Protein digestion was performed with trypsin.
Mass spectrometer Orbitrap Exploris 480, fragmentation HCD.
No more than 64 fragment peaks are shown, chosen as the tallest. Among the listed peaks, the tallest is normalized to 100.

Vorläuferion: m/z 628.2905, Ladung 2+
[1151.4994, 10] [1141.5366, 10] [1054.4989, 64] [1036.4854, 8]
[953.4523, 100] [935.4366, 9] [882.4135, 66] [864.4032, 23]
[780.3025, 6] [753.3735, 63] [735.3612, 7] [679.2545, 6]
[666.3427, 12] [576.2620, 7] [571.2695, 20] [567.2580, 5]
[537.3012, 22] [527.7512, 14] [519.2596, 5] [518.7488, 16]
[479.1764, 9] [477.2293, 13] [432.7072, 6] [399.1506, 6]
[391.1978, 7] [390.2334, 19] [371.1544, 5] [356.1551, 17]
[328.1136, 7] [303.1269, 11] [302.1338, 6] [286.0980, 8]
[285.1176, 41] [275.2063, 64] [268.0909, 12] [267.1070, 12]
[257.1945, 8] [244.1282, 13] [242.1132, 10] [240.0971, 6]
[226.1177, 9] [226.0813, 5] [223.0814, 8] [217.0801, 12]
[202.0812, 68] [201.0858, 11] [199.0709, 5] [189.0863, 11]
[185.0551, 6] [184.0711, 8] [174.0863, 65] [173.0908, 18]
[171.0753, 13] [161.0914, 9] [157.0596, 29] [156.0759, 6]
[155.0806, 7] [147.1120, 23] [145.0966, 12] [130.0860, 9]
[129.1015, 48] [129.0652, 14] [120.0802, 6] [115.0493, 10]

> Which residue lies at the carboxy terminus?
Lysine, i.e. K.

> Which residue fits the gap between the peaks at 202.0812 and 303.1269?
The difference is 101.0457, which corresponds to threonine (T), residue mass 101.0477.

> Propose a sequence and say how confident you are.
NSTAESEFDKK [very high, 99%]

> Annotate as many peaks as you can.
953.4523: y8, 202.0812: b2, 882.4135: y7, 174.0863: a2, 1054.4989: y9, 275.2063: y2, 753.3735: y6, 129.1015: y1-H2O, 285.1176: b3-H2O, 147.1120: y1, 864.4032: y7-H2O, 537.3012: y4, 571.2695: y10++, 390.2334: y3, 173.0908: internal-TA, 356.1551: b4-H2O, 518.7488: y9-H2O++, 527.7512: y9++, 171.0753: internal-ST-H2O, 477.2293: y8++, 244.1282: internal-DK, 666.3427: y5, 145.0966: internal-TA-CO, 217.0801: internal-ES, 189.0863: internal-ST, 201.0858: internal-AE, 303.1269: b3, 1141.5366: y10, 130.0860: y1-NH3, 161.0914: internal-ST-CO, 479.1764: internal-SEFD, 935.4366: y8-H2O, 257.1945: y2-H2O, 184.0711: b2-H2O, 1036.4854: y9-H2O, 155.0806: internal-TA-H2O, 735.3612: y6-H2O, 391.1978: internal-FDK, 432.7072: y7-H2O++, 120.0802: imm F, 185.0551: b2-NH3, 302.1338: internal-TAE, 199.0709: internal-ES-H2O

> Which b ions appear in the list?
b2 and b3.

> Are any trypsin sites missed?
1, after K10.